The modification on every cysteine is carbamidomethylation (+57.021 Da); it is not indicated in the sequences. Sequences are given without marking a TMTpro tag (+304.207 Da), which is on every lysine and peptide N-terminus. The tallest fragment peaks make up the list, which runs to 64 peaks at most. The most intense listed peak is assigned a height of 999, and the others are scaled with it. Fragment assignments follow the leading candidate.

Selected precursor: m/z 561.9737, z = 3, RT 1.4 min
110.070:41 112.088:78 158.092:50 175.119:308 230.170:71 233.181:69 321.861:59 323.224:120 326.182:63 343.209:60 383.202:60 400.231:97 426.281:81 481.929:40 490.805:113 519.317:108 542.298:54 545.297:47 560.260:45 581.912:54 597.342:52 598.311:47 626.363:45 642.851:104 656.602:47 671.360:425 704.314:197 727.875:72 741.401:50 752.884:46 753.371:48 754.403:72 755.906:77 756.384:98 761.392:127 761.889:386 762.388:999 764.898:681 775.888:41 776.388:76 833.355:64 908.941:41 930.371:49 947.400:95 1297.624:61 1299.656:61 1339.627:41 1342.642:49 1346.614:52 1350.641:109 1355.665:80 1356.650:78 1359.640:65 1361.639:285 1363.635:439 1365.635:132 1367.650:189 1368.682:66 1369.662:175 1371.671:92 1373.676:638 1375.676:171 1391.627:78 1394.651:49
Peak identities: 112.088 imm R-NH3, 158.092 y1-NH3, 175.119 y1, 326.182 y3-NH3, 343.209 y3, 383.202 y4-NH3, 400.231 y4, 426.281 b2²⁺, 490.805 b3²⁺, 519.317 b4²⁺, 560.260 y5, 642.851 b6²⁺, 671.360 b7²⁺, 704.314 y7, 833.355 y8, 930.371 y9-NH3, 947.400 y9
Putative peptide: KNEGSCGPAR (99%)
Mods: only the fixed ones; Chemical formula: C57[13C]14H120N18[15N]4O22S; Calculated mass: 1682.9019 Da; Share of listed intensity explained: 24%; Backbone bonds with an ion: 8 of 9; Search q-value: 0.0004; Protein match: StAR-related lipid transfer protein 7, mitochondrial (STARD7, Q9NQZ5); Protein positions: 357-366

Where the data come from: Biological source: Homo sapiens. Sample conditions: run type: fraction series; material: spinal cord tissue; extract: high-pH reversed-phase peptide fraction; fraction: 86. The proteins had been digested by trypsin. The instrument in this experiment was Orbitrap Astral; ions were fragmented by HCD.